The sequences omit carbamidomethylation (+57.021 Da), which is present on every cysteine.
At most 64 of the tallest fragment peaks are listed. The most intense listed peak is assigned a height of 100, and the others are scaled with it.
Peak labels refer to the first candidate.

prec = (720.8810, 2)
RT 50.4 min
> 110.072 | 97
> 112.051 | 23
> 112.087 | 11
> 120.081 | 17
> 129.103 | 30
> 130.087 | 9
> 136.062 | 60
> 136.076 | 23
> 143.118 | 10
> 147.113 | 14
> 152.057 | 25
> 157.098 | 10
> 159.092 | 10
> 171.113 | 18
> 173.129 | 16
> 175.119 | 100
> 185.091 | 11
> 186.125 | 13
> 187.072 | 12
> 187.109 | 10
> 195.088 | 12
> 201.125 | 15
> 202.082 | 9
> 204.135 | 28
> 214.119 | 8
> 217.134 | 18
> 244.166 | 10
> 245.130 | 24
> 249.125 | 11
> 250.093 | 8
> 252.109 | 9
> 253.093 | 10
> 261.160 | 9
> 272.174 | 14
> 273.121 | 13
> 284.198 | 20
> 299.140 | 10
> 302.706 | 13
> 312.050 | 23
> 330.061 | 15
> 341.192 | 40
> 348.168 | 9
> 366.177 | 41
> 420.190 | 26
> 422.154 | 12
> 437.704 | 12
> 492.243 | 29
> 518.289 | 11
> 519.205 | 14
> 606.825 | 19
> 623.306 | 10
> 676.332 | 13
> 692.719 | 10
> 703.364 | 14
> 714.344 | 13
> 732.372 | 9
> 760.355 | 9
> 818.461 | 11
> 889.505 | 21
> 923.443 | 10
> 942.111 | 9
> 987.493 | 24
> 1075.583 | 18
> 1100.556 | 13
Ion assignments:
immonium H 110.072
y1-H2O 129.103
y1-NH3 130.087
y1 147.113
immonium W 159.092
y2-H2O 186.125
y2-NH3 187.109
a2 201.125
y2 204.135
y3 341.192
b3-H2O 348.168
b3 366.177
b7++ 437.704
y10++ 606.825
b5 623.306
b6 760.355
y7 818.461
y8 889.505
b8 987.493
y9 1075.583
b9 1100.556
Shortlist:
#1 LDHWAHNLLHGK [99%]
Formula: C66H97N21O16
Calculated monoisotopic mass: 1439.7422 Da
Precursor error: +3.6 ppm
Intensity explained: 38%
Cleavages seen: 10 of 11
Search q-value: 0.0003
Species: Caenorhabditis elegans
Precursor neutral mass: 1439.747 Da
Order not fixed by the main ion series: L1-D2

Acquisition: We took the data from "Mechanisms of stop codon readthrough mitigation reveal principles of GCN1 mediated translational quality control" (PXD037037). Organisms in this study: Caenorhabditis elegans and Homo sapiens. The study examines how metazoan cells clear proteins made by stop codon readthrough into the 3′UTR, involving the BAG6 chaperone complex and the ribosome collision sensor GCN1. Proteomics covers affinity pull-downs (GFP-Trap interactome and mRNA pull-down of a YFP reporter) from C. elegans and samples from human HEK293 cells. Proteolysis was carried out with trypsin. Fragment spectra were generated by HCD and measured on Q Exactive HF.